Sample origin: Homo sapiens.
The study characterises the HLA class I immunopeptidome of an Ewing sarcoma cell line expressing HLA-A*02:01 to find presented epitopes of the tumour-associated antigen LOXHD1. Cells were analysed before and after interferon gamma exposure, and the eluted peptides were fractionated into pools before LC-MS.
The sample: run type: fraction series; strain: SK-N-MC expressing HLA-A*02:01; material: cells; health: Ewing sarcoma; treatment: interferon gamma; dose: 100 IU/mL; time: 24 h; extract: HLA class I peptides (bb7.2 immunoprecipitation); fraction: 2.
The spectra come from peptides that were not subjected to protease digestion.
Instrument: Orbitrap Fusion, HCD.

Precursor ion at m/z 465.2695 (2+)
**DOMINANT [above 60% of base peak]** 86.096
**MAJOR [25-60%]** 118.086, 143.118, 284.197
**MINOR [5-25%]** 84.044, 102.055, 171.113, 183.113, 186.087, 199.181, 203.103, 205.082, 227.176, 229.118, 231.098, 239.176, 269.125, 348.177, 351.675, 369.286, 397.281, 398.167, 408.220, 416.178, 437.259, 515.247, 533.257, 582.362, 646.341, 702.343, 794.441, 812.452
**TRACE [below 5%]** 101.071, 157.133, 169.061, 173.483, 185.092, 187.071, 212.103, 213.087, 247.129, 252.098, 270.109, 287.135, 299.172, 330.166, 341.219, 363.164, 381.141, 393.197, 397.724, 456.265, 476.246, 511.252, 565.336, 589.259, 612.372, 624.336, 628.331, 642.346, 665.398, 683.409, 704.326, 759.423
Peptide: GLLIGQTEV
ID confidence: 99%
Also possible: none
Elemental formula: C41H72N10O14
Theoretical neutral mass: 928.5229 Da
Bonds covered: 6 of 8
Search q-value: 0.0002
Organism: Homo sapiens
Neutral mass: 928.524 Da
Stretches of unproven order: G1-L2, G5-Q6
Labelled peaks: 86.096: L/I immonium, 284.197: b3, 143.118: a2, 118.086: y1, 171.113: b2, 199.181: internal LL-28, 231.098: internal TE, 348.177: y3, 84.044: E-18 immonium, 397.281: b4, 102.055: E immonium, 533.257: y5, 229.118: y2-18, 812.452: b8, 227.176: internal LL, 646.341: y6, 582.362: b6, 186.087: internal GQ, 515.247: y5-18, 416.178: internal GQTE, 203.103: internal TE-28, 794.441: b8-18, 269.125: internal GQT-18, 369.286: a4, 287.135: internal GQT, 759.423: y7, 101.071: Q immonium, 299.172: internal IGQ, 213.087: internal TE-18, 247.129: y2, 683.409: b7, 665.398: b7-18, 565.336: b6-17, 330.166: y3-18, 628.331: y6-18, 456.265: p-18^2+